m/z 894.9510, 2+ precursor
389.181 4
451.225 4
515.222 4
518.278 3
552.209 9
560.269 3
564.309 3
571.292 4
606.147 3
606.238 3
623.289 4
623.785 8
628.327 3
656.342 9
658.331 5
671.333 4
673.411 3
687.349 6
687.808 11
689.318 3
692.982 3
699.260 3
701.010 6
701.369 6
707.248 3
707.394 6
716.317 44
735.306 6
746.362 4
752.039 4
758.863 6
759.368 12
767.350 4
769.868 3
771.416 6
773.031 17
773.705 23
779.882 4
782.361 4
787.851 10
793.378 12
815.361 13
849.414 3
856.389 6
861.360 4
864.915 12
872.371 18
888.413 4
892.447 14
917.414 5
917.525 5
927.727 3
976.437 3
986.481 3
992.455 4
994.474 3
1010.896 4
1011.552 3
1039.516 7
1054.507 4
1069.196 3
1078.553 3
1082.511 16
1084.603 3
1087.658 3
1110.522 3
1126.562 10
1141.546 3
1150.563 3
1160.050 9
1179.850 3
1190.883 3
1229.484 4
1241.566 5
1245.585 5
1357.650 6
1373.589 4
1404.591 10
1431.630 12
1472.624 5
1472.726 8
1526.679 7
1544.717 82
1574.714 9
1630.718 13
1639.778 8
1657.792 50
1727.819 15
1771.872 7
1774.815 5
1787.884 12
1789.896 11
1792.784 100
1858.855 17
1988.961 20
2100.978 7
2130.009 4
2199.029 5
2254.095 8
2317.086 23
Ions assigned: 707.394 -> y6; 917.525 -> y8; 815.361 -> b7; 872.371 -> b8; 1082.511 -> b10; 1245.585 -> b11; 623.289 -> b11++; 687.808 -> b12++; 1431.630 -> b13; 716.317 -> b13++; 1544.717 -> b14; 1657.792 -> b15; 1639.778 -> b15-H2O; 1054.507 -> a10; 560.269 -> internal PIYEG
Suggested sequence: RESPESEGPIYEGLIL
Estimated confidence: 0.99
Molecular formula: C79H125N19O28 | Theoretical neutral mass: 1787.8941 Da | Share of listed intensity explained: 30% | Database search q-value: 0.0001 | From protein: Vacuolar protein sorting-associated protein 35 (VPS35, Q96QK1) | Position in protein: 781-796 | Measured neutral mass: 1787.887 Da

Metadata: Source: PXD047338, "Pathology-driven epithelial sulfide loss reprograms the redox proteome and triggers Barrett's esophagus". Source organism: Homo sapiens. The study examines protein persulfidation and total proteome changes in esophageal epithelium across healthy squamous, reflux-exposed (GERD) and metaplastic (Barrett's esophagus) tissue from patients. Experimental models altering hydrogen sulfide levels are also used. Sample conditions: material: esophageal biopsy. Proteins were digested with trypsin. Measurements were performed with timsTOF Pro 2 as the instrument.